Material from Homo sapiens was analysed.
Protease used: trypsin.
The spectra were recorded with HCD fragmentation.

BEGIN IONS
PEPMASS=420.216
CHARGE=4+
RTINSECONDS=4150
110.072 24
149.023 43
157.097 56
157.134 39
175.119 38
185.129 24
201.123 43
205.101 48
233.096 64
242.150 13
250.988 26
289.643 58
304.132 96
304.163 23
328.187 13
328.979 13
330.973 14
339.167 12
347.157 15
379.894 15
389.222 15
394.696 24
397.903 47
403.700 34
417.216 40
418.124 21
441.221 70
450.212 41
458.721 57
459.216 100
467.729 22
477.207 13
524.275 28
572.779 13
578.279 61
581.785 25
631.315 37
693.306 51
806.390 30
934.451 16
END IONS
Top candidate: TMALVDIQLDHHER 99%
Modifications: none
Elemental formula: C71H116N22O23S
Calculated mass: 1676.8304 Da
Share of listed intensity explained: 76%
Bonds covered: 12 of 13
Taxon: Homo sapiens
Measured neutral mass: 1676.835 Da
Fragment assignments: y1 at 175.119, y2 at 304.163, y3 at 441.221, y4 at 578.279, y4^2 at 289.643, y5 at 693.306, y5^2 at 347.157, y6 at 806.390, y6^2 at 403.700, y7 at 934.451, y7^2 at 467.729, y8^2 at 524.275, y9^2 at 581.785, b2 at 233.096, b3 at 304.132, b4 at 417.216, b6 at 631.315, y6-H2O^2 at 394.696, y7-H2O^2 at 458.721, y7-NH3^2 at 459.216, y9-H2O^2 at 572.779, a2 at 205.101, a4 at 389.222, int(AL-CO) at 157.134, int(AL) at 185.129, int(IQ) at 242.150, int(LVD) at 328.187, imm H at 110.072